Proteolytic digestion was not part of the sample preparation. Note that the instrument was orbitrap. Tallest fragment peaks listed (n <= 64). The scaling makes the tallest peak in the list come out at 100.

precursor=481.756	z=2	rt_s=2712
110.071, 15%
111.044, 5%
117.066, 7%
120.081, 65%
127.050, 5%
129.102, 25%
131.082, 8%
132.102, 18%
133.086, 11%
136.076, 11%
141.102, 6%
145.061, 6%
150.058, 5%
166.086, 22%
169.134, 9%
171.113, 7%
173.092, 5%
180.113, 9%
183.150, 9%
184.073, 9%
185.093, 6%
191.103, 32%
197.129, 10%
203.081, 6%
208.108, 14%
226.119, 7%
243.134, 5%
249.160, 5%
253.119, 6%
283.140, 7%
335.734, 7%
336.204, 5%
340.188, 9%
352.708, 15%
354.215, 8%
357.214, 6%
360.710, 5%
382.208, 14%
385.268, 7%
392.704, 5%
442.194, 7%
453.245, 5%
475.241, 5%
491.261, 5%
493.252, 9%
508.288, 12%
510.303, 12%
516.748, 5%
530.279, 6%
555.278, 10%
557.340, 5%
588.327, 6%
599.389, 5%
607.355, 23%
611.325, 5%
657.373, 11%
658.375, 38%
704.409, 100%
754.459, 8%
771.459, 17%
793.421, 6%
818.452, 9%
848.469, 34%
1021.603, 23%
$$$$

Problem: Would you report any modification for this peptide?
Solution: No.

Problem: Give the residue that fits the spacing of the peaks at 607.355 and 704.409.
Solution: The gap is 97.054, which matches proline (P), residue mass 97.053.

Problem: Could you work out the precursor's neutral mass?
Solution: 961.497 Da, i.e. (m/z − 1.00728) × 2.

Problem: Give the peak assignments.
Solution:
  166.086 y1 +F
  253.119 y2 +S
  508.288 y4 +RV
  607.355 y5 +V
  704.409 y6 +P
  352.708 y6(2+)
  818.452 y7 +N
  453.245 y8(2+) +S
  145.061 b2 +GS
  611.325 b6
  491.261 y4-NH3
  127.050 b2-H2O
  117.066 a2
  120.081 F immonium

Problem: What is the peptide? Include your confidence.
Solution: GSNPVRVSF [99%]

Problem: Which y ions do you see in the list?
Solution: y1, y2, y4, y5, y6, y7 and y8.

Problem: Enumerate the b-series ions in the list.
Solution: b2 and b6.

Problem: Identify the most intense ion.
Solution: m/z 704.409 = y6; the last 6 residues (PVRVSF), charge 1+.